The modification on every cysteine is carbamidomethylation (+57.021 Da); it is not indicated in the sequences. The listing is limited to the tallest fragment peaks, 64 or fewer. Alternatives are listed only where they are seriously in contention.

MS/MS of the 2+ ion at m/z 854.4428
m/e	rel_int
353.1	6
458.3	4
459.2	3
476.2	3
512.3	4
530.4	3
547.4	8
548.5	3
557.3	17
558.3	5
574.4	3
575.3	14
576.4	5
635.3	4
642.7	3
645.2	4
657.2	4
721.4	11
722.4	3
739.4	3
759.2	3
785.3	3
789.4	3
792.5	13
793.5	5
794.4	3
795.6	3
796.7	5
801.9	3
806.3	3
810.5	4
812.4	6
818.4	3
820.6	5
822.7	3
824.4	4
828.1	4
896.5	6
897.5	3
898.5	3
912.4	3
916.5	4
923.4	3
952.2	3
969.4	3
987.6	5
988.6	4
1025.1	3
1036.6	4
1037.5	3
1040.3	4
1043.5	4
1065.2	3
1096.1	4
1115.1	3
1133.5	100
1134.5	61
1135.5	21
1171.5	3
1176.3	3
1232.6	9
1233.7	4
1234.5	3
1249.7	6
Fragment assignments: 1133.5 = y_10 | 1134.5 = y_10+i | 557.3 = b_6-H2O | 575.3 = b_6 | 792.5 = y_7 | 721.4 = y_6 | 1232.6 = y_11 | 547.4 = a_6 | 558.3 = b_6-H2O+i | 793.5 = y_7+i | 576.4 = b_6+i | 987.6 = b_10 | 916.5 = b_9 | 1036.6 = y_9 | 1233.7 = y_11+i | 458.3 = b_5-H2O | 722.4 = y_6+i | 923.4 = y_8 | 1037.5 = y_9+i | 476.2 = b_5
Proposed peptide: AFGSLVPLMAPYDAQK
Confidence in the match: 90%
Not ruled out: none found
Mods: none
Precursor error: +0.5 ppm
Intensity explained: 62%
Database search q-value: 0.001

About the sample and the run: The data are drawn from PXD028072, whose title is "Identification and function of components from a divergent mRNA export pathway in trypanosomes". Species: Trypanosoma cruzi Dm28c. Experimental condition: strain: Dm28c; treatment: pull-down bait TcSub2. Peptides were generated by digestion with trypsin. Instrument of acquisition: LTQ Orbitrap XL ETD. Fragment m/z values are accurate only to about 0.5.